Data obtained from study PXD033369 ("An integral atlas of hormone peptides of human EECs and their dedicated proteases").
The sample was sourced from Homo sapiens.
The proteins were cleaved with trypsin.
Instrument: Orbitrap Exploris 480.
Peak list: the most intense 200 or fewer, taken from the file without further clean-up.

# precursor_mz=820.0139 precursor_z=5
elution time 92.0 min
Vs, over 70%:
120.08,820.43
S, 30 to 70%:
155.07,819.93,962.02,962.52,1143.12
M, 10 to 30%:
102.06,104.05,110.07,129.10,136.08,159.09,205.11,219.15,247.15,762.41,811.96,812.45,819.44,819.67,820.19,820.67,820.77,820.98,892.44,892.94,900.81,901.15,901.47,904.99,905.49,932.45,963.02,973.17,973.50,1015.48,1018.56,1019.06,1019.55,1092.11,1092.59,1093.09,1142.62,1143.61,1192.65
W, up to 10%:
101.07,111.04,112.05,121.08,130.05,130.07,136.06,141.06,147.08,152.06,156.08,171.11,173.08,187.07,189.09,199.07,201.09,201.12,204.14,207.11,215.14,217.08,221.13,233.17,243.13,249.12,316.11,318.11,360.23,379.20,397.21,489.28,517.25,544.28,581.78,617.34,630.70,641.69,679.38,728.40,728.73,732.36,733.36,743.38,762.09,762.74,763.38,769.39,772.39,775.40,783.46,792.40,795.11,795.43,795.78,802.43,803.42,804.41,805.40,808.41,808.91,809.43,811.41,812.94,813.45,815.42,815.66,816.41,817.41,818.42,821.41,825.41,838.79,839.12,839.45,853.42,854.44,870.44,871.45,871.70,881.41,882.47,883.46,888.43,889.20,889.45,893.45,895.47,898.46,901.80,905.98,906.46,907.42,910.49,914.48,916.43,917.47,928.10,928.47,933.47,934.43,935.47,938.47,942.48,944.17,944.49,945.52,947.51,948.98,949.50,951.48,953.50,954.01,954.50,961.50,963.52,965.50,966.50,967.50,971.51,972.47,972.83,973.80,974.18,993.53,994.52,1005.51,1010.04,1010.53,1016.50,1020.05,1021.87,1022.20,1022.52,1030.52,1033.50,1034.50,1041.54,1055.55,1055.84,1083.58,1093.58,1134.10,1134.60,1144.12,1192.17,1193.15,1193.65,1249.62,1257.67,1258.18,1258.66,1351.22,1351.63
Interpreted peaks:
m/z 204.14: y(2) +GK
m/z 769.39: y(7)
m/z 882.47: y(8) +I
m/z 783.46: y(14)^2+
m/z 811.96: y(15)^2+ +G
m/z 904.99: y(16)^2+ +W
m/z 962.02: y(17)^2+ +N
m/z 641.69: y(17)^3+
m/z 1018.56: y(18)^2+ +I
m/z 679.38: y(18)^3+
m/z 1092.11: y(19)^2+ +F
m/z 728.40: y(19)^3+
m/z 1142.62: y(20)^2+ +T
m/z 762.09: y(20)^3+
m/z 1192.17: y(21)^2+ +V
m/z 795.11: y(21)^3+
m/z 1257.67: y(22)^2+ +M
m/z 838.79: y(22)^3+
m/z 900.81: y(24)^3+ +GE
m/z 972.83: y(26)^3+ +SE
m/z 1021.87: y(27)^3+ +F
m/z 1055.55: y(28)^3+ +T
m/z 247.15: b(2) +VF
m/z 360.23: b(3) +I
m/z 489.28: b(4) +E
m/z 617.34: b(6) +GA
m/z 732.36: b(7) +D
m/z 803.42: b(8) +A
m/z 932.45: b(9) +E
m/z 1033.50: b(10) +T
m/z 129.10: y(1)-H2O
m/z 953.50: y(17)-NH3^2+
m/z 1010.04: y(18)-NH3^2+
m/z 1083.58: y(19)-NH3^2+
m/z 1134.10: y(20)-NH3^2+
m/z 1015.48: b(10)-H2O
m/z 219.15: a(2)
m/z 775.40: a(8)
m/z 816.41: prec-H2O^5+
m/z 187.07: EG internal
m/z 201.09: AE internal
m/z 201.12: VT internal
m/z 215.14: IT internal
m/z 221.13: TF-CO internal
m/z 243.13: IE internal
m/z 249.12: TF internal
m/z 102.06: imm. E
m/z 104.05: imm. M
m/z 110.07: imm. H
m/z 120.08: imm. F
m/z 159.09: imm. W
m/z 121.08: imm. F isotope
m/z 728.73: y(19)^3+ isotope
m/z 733.36: b(7) isotope
m/z 839.12: y(22)^3+ isotope
m/z 883.46: y(8) isotope
m/z 901.15: y(24)^3+ isotope
m/z 905.49: y(16)^2+ isotope
m/z 962.52: y(17)^2+ isotope
m/z 963.02: y(17)^2+ 2nd isotope
m/z 963.52: y(17)^2+ 3rd isotope
m/z 1010.53: y(18)-NH3^2+ isotope
m/z 1019.06: y(18)^2+ isotope
m/z 1034.50: b(10) isotope
m/z 1134.60: y(20)-NH3^2+ isotope
m/z 1143.12: y(20)^2+ isotope
m/z 1143.61: y(20)^2+ 2nd isotope
m/z 1144.12: y(20)^2+ 3rd isotope
m/z 1258.18: y(22)^2+ isotope
Peptide call: VFIEGADAETFSEGEMVTFINWGNLNITKIHKNADGK
Assignment confidence: almost certain
Close rivals: n/a
Modifications: none | Elemental formula: C183H279N47O58S | Calculated monoisotopic mass: 4095.0048 Da | Matched intensity: 43% | From protein: Bifunctional glutamate/proline--tRNA ligase (EPRS1, P07814) | Residues: 550-586 | Stretches of unproven order: V1-F2, G5-A6, S12-E13, G14-E15, N24-K29, H31-D35, G36-K37